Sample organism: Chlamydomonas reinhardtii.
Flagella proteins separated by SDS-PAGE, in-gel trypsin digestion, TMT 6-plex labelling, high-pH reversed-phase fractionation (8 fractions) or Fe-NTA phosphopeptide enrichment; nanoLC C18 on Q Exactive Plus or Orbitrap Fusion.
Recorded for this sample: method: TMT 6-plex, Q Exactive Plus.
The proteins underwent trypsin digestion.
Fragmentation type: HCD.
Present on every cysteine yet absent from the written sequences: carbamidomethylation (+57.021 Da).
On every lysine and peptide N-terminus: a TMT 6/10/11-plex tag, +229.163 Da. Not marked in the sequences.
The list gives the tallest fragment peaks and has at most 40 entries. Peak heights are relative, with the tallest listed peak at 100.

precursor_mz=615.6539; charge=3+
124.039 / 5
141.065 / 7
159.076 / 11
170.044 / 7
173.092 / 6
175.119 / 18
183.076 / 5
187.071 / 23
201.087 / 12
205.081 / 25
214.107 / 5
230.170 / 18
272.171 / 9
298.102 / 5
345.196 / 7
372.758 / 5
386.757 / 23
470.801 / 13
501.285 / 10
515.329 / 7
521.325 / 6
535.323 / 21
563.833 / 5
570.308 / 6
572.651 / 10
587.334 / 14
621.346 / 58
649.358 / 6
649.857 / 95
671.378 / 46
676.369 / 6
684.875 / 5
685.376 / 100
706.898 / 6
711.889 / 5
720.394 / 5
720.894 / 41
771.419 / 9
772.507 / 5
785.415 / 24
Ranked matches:
1) GQKPAEGDGAAEADA [0.99]
Mods: only the fixed ones; Precursor mass error: +4.4 ppm; Intensity explained: 70%; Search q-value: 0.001; Source protein: threonine--tRNA ligase (CHLRE_06g273300v5, A0A2K3DNH7); Protein positions: 686-700; Measured neutral mass: 1843.940 Da; Residues whose order the peaks leave open: G1-K3, P4-A5, D14-A15
Explained peaks: 173.092 AE-CO internal, 183.076 AE-H2O internal, 187.071 y2-H2O, 201.087 AE internal, 205.081 y2, 230.170 whole tag, 386.757 b3++, 470.801 b5++, 535.323 b6++, 563.833 b7++, 621.346 b8++, 649.857 b9++, 676.369 b10-H2O++, 685.376 b10++, 711.889 b11-H2O++, 720.894 b11++, 772.507 b3, 785.415 b12++